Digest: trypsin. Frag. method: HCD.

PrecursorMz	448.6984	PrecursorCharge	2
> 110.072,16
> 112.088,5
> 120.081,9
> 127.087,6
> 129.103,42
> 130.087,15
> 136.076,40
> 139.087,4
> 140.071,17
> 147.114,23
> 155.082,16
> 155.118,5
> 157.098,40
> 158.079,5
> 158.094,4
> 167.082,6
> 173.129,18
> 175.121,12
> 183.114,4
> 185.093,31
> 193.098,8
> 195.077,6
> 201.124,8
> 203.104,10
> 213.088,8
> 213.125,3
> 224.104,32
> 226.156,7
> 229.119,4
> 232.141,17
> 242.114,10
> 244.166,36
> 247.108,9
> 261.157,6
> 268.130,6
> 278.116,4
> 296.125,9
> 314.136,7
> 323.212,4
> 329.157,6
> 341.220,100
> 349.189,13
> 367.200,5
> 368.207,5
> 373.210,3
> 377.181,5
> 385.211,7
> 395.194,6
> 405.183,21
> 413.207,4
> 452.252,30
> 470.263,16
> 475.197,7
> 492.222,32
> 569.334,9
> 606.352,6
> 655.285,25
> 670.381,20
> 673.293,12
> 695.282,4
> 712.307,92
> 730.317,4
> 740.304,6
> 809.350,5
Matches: {"SPGYYD(-18.01)GR": 0.90}
Modifications: dehydration on D6
Molecular formula: C40H53N11O13
Precursor error: -0.2 ppm
Backbone bonds with an ion: 6 of 7
Neutral mass: 895.382 Da
Residues the ladder does not order: S1-P2
Interpreted peaks: y6 712.307, a2 157.098, imm Y 136.076, y4 492.222, b3-H2O 224.104, b2 185.093, y5 655.285, y2 232.141, int PG 155.082, y1 175.121, b3 242.114, y4-NH3 475.197, y3 329.157, b2-H2O 167.082, int PG-CO 127.087, imm R-NH3 112.088, y1-NH3 158.094, y6-NH3 695.282